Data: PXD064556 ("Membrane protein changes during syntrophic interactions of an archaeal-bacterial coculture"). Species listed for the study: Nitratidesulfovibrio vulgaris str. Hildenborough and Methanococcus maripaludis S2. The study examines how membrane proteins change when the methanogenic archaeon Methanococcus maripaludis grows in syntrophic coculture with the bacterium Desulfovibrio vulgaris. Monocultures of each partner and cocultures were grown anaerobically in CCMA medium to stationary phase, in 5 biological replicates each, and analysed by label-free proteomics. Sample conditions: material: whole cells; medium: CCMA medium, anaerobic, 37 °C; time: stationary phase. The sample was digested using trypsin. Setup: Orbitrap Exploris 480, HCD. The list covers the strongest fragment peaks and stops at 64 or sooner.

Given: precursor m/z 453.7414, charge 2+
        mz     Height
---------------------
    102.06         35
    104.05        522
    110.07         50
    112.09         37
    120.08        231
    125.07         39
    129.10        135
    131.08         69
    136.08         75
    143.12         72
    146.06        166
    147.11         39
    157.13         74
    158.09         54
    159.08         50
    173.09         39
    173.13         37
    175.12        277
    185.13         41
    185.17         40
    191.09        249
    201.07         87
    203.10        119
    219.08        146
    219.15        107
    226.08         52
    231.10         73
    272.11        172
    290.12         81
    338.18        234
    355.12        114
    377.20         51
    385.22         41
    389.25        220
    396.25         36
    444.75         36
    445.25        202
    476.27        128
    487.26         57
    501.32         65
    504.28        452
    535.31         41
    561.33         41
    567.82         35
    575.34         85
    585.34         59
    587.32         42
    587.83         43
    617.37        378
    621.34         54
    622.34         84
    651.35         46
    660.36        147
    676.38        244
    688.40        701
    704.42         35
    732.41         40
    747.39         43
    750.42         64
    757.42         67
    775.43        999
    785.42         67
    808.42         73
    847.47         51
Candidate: MSAIDTIR (very strong, 99%)
Modified residues: none
Molecular formula: C37H67N11O13S
Mass error: +4.6 ppm
Matched intensity: 57%
Precursor neutral mass: 905.468 Da
Order not shown by the fragments: T6-I7
Peak labels:
  104.05 M immonium
  112.09 R-NH3 immonium
  131.08 internal SA-CO
  157.13 internal AI-CO
  158.09 y1-NH3
  159.08 internal SA
  175.12 y1
  185.13 internal AI
  191.09 a2
  201.07 b2-H2O
  219.08 b2
  272.11 b3-H2O
  290.12 b3
  389.25 y3
  504.28 y4
  617.37 y5
  688.40 y6
  757.42 y7-H2O
  775.43 y7
Likely interfering peptide: RVELSFR [z=2] - b5 585.34, y5 651.35, b6 732.41, y6 750.42